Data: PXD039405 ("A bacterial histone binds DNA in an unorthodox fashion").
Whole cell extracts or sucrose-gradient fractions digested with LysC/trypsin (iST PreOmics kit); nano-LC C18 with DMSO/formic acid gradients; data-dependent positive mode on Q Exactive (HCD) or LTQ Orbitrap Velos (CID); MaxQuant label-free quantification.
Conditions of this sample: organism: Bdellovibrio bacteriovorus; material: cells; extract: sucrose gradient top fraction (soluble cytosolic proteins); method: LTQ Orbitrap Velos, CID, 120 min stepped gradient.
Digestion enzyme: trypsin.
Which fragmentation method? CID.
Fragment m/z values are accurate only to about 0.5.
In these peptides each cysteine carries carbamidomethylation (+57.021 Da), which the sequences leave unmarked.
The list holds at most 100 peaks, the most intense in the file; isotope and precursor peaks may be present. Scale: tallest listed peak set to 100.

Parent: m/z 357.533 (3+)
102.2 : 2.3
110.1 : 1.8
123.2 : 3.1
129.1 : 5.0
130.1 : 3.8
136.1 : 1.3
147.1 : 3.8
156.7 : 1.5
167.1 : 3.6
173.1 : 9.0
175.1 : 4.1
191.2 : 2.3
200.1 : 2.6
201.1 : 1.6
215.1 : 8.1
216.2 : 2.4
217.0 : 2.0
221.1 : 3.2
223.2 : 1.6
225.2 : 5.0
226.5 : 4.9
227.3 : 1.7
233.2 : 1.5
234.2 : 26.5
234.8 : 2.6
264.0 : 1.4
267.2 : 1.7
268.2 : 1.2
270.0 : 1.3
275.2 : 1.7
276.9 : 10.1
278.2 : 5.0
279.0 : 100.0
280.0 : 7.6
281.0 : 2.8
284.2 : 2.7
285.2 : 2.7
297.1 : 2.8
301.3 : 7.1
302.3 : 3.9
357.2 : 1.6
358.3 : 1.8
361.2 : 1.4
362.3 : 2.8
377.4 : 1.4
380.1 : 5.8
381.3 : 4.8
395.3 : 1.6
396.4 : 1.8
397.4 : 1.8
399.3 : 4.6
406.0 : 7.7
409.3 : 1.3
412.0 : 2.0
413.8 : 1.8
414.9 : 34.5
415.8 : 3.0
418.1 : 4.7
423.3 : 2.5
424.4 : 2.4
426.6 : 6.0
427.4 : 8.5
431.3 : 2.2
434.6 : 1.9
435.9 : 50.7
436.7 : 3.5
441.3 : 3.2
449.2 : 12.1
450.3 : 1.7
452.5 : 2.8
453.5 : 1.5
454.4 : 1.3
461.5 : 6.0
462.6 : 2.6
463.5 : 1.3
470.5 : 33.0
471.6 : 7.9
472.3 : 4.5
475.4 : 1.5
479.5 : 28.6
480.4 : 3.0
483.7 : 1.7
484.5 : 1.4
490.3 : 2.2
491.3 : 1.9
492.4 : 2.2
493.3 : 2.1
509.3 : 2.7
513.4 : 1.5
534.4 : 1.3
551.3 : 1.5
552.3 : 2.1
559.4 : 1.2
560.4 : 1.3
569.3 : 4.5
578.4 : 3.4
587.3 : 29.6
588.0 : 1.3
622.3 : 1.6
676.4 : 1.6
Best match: LEHIESSKK (confidence 0.99)
Molecular formula: C46H79N13O16
Explained intensity: 24%
Backbone bonds with an ion: 6 of 8
Source protein: LysR family transcriptional regulator (B9G79_16200, A0A1Z3NBZ8)
Position in protein: 166-174
Taxon: Bdellovibrio bacteriovorus
Order not shown by the fragments: S6-K8
Explained peaks:
147.1	y1
449.2	y4
578.4	y5
414.9	y7²⁺
276.9	y7³⁺
479.5	y8²⁺
380.1	b3
470.5	y8-H2O²⁺
215.1	a2
450.3	y4 isotope